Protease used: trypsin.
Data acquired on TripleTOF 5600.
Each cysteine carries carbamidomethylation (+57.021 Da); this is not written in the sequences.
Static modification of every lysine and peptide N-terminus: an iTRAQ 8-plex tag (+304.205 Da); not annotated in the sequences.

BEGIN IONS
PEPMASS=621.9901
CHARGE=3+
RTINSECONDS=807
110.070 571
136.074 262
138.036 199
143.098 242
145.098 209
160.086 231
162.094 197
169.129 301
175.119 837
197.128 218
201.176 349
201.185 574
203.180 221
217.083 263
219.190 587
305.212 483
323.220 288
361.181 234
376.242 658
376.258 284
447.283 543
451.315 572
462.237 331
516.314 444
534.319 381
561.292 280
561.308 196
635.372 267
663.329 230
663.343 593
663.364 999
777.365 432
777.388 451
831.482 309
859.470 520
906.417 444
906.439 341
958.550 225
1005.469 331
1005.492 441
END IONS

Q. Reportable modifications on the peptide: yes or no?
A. No modifications to list.

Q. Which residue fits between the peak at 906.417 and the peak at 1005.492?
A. With a residue mass of 99.068, valine (V) matches the gap of 99.075.

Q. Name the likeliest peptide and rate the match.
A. AASEPVVESEVTADR
Probability: 99%
Other contenders: n/a

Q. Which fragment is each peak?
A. y1 175.119, int. PV 197.128, int. SE 217.083, whole tag 305.212, y3 361.181, b1 376.242, b2 447.283, y4 462.237, b3-H2O 516.314, b3 534.319, y5 561.292, b4 663.364, y7 777.365, a6 831.482, b6 859.470, y8 906.417, b7 958.550, y9 1005.492